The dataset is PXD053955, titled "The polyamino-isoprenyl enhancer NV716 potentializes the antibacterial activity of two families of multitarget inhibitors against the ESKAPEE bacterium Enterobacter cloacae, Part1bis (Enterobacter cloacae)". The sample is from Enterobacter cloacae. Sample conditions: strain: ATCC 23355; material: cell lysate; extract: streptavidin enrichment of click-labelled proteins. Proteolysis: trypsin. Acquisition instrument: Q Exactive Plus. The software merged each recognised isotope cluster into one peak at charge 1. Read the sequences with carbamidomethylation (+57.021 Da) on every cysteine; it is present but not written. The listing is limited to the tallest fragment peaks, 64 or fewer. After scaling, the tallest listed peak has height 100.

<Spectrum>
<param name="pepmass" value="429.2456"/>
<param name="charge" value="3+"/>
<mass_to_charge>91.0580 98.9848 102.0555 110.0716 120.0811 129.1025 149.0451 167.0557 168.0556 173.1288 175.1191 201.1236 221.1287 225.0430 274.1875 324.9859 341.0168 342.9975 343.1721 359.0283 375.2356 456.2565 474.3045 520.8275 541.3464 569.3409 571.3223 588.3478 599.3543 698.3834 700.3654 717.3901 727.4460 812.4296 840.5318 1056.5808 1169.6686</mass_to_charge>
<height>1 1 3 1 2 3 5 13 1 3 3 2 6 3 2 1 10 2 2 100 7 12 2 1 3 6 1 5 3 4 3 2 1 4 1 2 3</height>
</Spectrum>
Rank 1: RDALLENVTVR (99%)
Mods: none; Formula: C54H96N18O18; Error: -0.0 ppm; Bonds covered: 8 of 10; Observed mass: 1284.715 Da; Order not fixed by the main ion series: R1-A3
Assignments: 456.2565 b4, 375.2356 y3, 569.3409 b5, 588.3478 y5, 698.3834 b6, 812.4296 b7, 102.0555 immonium E, 175.1191 y1, 700.3654 y6-NH3, 541.3464 a5, 717.3901 y6, 343.1721 b3, 474.3045 y4, 274.1875 y2, 571.3223 y5-NH3